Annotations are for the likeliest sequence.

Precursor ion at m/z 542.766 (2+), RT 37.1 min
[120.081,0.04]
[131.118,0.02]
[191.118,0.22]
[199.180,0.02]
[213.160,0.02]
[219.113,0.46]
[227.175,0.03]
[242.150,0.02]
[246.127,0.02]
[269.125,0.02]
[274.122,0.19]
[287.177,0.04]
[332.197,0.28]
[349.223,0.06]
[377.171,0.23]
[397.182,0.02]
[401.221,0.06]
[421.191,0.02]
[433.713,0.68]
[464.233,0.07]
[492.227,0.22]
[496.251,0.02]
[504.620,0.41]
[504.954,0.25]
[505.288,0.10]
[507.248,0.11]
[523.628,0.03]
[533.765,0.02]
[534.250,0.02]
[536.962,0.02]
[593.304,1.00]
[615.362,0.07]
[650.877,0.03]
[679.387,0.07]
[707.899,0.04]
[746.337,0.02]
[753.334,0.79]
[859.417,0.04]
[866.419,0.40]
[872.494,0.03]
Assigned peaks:
  496.251 y4
  593.304 y5 +P
  753.334 y6 +C[+57.0215]
  377.171 y6^2+
  866.419 y7 +I
  433.713 y7^2+
  507.248 y8^2+ +F
  219.113 b2 +AF
  332.197 b3 +I
  492.227 b4 +C[+57.0215]
  191.118 a2
  464.233 a4
  533.765 precursor-18^2+
  534.250 precursor-17^2+
  246.127 internal-IC[+57.0215]-28
  274.122 internal-IC[+57.0215]
  421.191 internal-FIC[+57.0215]
  120.081 immonium F
Candidate: AFIC[+57.0215]PSSFR, probability 99%
Mods: carbamidomethylation on C4 | Chemical formula: C49H73N13O13S | Calculated mass: 1083.5172 Da | Precursor neutral mass: 1083.517 Da | Order taken from the database: S6-R9

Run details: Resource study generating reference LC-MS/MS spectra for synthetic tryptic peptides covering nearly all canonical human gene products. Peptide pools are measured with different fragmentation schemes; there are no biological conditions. The sample: run type: standard. Method used for fragmentation: HCD. The sample consists of synthetic peptides.